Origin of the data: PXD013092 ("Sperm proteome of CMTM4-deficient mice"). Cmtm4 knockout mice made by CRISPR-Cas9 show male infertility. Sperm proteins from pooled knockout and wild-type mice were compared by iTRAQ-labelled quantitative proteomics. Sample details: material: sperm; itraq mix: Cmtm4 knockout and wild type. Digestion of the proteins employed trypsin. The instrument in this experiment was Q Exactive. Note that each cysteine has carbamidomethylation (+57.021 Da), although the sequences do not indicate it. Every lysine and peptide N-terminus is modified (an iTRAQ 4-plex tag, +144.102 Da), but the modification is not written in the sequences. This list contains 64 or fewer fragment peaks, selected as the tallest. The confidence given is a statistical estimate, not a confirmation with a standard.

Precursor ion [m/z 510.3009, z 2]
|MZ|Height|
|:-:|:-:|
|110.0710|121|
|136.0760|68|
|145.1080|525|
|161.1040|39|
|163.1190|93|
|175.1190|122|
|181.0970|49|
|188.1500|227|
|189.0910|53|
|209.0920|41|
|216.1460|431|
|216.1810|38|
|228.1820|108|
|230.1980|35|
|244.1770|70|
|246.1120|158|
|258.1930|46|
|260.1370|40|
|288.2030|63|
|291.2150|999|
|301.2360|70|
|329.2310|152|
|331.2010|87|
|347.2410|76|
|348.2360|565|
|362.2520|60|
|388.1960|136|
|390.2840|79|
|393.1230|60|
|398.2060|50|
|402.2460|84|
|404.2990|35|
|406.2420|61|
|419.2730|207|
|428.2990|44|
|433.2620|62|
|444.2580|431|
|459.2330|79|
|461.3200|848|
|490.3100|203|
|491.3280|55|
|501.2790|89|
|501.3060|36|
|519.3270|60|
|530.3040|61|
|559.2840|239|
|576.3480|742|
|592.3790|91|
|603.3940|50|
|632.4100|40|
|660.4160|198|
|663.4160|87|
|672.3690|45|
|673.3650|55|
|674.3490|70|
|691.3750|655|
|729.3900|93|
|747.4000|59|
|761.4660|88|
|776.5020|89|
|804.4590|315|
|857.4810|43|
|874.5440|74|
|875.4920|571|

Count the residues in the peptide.
It contains 7 residues.

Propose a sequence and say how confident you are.
1. GGELLDK, probability 85%
2. LEGGLDK, probability 15%
The fragments do not clearly separate these candidates.

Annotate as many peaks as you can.
tag ion	145.11
y1	291.22
b3	388.20
y2	406.24
b4	501.28
y3	519.33
y4	632.41
b6	729.39

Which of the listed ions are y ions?
y1, y2, y3 and y4.

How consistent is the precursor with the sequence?
Calculated m/z: 510.3024; error: -2.9 ppm.

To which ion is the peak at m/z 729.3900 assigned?
The peak at m/z 729.3900 belongs to b6, i.e. the first 6 residues (GGELLD), charge 1+.